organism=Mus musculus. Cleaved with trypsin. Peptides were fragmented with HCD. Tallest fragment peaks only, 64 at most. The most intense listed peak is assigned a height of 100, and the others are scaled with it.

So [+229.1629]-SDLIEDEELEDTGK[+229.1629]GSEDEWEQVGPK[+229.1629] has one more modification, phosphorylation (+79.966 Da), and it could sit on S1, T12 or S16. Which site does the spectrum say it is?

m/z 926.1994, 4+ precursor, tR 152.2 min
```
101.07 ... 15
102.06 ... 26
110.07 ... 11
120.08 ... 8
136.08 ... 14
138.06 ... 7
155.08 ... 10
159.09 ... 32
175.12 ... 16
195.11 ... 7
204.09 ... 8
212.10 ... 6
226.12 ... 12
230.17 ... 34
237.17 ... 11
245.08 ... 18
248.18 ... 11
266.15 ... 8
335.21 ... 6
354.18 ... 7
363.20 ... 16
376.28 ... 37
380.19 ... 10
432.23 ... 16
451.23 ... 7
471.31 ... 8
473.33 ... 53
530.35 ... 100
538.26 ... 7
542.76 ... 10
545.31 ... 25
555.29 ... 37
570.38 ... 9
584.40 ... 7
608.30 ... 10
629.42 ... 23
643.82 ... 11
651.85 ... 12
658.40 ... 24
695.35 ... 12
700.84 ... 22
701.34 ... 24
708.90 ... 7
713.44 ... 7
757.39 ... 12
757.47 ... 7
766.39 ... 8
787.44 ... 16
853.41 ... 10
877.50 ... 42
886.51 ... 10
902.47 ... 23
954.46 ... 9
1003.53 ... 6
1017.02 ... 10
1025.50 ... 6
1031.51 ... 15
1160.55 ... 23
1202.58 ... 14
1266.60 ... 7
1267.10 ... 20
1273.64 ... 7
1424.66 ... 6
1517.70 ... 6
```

The site of modification is S16; the peptide is [+229.1629]-SDLIEDEELEDTGK[+229.1629]GS[+79.9663]EDEWEQVGPK[+229.1629]. Localization to S16 is in line with y(14) 3+ at 695.35 and b(14) 2+ at 1017.02; localization to T12 is not. The ions b(3) at 545.31, b(4) at 658.40 and b(8) at 1160.55 fit S16 and not S1.

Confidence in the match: 90%
Not ruled out: [+229.1629]-SDLIEDEELEDT[+79.9663]GK[+229.1629]GSEDEWEQVGPK[+229.1629] (confidence 5%)
Labelled peaks under the best match:
101.07: imm. Q
102.06: imm. E
155.08: internal GP
159.09: imm. W
230.17: cleaved tag
237.17: y(2) 2+
245.08: internal ED
376.28: y(1)
432.23: b(2)
473.33: y(2)
530.35: y(3)
545.31: b(3)
629.42: y(4)
658.40: b(4)
695.35: y(14) 3+
757.47: y(5)
787.44: b(5)
886.51: y(6)
902.47: b(6)
1017.02: b(14) 2+
1031.51: b(7)
1160.55: b(8)
1266.60: b(19)-H3PO4 2+
1267.10: b(19)-H3PO4 2+ 13C
1273.64: b(9)
1517.70: b(11)